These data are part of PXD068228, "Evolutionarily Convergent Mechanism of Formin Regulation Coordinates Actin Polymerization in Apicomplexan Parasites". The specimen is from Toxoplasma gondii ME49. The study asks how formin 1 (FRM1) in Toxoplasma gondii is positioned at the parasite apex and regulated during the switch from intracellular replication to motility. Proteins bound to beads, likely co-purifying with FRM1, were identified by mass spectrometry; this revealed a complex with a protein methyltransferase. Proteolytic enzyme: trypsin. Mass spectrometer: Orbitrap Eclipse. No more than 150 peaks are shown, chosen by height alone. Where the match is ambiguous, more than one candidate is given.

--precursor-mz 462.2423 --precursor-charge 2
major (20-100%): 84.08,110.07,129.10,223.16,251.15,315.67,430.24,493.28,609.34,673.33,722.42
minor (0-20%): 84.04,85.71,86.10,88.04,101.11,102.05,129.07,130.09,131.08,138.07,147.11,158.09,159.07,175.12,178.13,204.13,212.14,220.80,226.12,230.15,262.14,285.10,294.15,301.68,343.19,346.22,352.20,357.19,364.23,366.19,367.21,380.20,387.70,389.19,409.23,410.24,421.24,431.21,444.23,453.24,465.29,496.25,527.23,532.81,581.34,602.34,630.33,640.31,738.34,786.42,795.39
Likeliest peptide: HLLEHM[Oxidation]K (prob. 99%)
Theoretical neutral mass: 922.4695 Da
Explained intensity: 78%
Bond coverage: 6 of 6
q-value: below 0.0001
Source protein: Trypsin domain-containing protein (TGME49_262920, S8F4S0)
Location: 851-857
Precursor neutral mass: 922.470 Da
Peak annotations: y1 at 147.11; y2 at 294.15; y3 at 431.21; y5 at 673.33; y6 at 786.42; b2 at 251.15; b3 at 364.23; b4 at 493.28; b5 at 630.33; b5^2+ at 315.67; b6^2+ at 389.19; y1-H2O at 129.10; y1-NH3 at 130.09; y2-CH4SO at 230.15; y3-CH4SO at 367.21; y4-CH4SO at 496.25; y5-CH4SO at 609.34; y6-CH4SO at 722.42; b3-H2O at 346.22; a2 at 223.16; a5 at 602.34; precursor-CH4SO^2+ at 430.24; precursor-H2O^2+ at 453.24; internal HM[Oxidation] at 285.10; internal LEH at 380.20; internal LEHM[Oxidation] at 527.23; Imm-E-H2O at 84.04; Imm-K-NH3 at 84.08; Imm-L/I at 86.10; Imm-K at 101.11; Imm-E at 102.05; Imm-H at 110.07